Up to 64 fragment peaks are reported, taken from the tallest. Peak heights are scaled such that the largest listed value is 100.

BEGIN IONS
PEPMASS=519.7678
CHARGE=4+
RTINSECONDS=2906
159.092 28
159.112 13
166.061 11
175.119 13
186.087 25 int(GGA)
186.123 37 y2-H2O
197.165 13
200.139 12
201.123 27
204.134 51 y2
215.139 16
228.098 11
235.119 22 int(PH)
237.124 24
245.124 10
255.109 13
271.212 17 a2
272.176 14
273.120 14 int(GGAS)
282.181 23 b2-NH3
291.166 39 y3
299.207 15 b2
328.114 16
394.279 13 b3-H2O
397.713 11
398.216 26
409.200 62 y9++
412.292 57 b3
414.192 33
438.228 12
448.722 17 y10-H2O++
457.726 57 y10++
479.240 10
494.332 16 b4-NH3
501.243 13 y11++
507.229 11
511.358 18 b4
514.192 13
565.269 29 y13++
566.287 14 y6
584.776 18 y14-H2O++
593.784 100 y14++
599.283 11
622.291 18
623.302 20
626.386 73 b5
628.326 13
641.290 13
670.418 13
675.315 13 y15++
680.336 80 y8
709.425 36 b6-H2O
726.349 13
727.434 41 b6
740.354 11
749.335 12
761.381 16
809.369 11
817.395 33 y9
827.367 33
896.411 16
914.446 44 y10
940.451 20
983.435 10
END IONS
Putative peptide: K[Carbamidomethyl]IIVDTYGGASPHGGGAFSGK (0.65); [Carbamidomethyl]-KIIVDTYGGASPHGGGAFSGK (0.25)
The fragments leave the site open.
Organism: Cupriavidus metallidurans

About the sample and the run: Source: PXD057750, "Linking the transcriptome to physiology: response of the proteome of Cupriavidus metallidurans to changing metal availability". The sample was taken from Cupriavidus metallidurans CH34. Proteins were proteolysed with trypsin. The fragmentation method was HCD, and the measurements were made on Orbitrap Exploris 480.